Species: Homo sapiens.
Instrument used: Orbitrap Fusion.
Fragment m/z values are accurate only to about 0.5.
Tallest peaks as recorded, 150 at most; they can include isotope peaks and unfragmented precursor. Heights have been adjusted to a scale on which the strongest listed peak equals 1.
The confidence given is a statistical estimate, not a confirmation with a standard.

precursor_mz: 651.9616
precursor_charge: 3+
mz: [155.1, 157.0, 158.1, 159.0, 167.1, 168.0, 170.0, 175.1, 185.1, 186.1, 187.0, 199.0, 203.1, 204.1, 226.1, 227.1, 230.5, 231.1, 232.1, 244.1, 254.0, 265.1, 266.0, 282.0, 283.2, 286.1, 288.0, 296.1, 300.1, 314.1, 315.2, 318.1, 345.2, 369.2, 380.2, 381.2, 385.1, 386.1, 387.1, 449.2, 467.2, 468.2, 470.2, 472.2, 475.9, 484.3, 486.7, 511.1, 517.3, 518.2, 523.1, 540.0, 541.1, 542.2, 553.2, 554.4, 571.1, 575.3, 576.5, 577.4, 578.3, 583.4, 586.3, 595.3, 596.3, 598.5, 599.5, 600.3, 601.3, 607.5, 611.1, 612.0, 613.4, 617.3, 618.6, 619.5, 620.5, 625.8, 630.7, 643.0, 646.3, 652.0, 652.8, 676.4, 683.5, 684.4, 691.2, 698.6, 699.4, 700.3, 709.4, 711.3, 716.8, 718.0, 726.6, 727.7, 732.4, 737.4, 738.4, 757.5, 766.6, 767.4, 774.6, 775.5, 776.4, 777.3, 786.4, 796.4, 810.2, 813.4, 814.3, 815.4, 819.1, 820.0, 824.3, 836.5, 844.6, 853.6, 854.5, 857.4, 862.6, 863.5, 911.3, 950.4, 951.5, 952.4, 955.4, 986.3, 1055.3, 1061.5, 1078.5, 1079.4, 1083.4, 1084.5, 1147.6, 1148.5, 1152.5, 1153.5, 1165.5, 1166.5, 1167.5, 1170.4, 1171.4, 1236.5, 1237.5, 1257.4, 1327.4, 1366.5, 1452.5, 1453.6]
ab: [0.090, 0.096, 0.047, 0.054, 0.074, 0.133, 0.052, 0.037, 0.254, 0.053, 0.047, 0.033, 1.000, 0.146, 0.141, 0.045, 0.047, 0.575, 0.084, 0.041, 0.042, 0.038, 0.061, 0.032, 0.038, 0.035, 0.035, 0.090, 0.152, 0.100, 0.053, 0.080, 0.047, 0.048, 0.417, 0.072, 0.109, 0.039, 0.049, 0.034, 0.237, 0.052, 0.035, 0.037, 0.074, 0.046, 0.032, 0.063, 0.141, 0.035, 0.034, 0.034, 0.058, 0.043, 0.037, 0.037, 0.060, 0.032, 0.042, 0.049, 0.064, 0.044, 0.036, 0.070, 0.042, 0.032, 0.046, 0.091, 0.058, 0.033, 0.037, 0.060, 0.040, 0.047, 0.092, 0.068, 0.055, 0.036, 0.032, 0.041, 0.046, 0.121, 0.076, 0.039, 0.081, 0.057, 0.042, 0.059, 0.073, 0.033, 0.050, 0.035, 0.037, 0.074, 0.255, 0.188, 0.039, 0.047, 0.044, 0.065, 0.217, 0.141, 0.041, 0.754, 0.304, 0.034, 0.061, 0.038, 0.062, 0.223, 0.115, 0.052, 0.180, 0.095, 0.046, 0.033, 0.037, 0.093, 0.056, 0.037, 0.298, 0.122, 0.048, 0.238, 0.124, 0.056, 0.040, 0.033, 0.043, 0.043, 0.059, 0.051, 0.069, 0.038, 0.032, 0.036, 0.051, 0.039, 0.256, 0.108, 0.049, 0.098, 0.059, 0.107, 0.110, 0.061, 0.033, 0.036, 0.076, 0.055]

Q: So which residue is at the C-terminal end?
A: K (lysine).

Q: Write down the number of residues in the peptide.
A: 18 residues.

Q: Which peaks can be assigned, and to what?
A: y1 +K(+8) (155.1), y2 +Q (283.2), y3 +P (380.2), y4 +S (467.2), y5 +Q (595.3), y7 +SM (813.4), y8 +H (950.4), y9 +Q (1078.5), y10 +S (1165.5), y11 +A (1236.5), y12^2 +E (683.5), y13 +S (1452.5), y13^2 (726.6), y14^2 +P (775.5), y14^3 (517.3), y15^2 +S (819.1), y16^2 +S (862.6), b2 +TE (231.1), b3 +S (318.1), y4-H2O (449.2), y16-H2O^2 (853.6), b3-H2O (300.1), b4-H2O (387.1), a2 (203.1), y11^2 or y17^3 (618.6), y3+i (381.2), y4+i (468.2), y7+i (814.3), y8+i (951.5), y9+i (1079.4), y10+i (1166.5), y13+i (1453.6)

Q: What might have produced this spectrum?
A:
1) TESSPSEASQHSMQSPQK(+8) [0.99]

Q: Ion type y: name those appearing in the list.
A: y1, y2, y3, y4, y5, y7, y8, y9, y10, y11, y12, y13, y14, y15 and y16.

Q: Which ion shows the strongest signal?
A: Assignment for m/z 203.1: a2, i.e. the first 2 residues (TE), charge 1+, minus CO.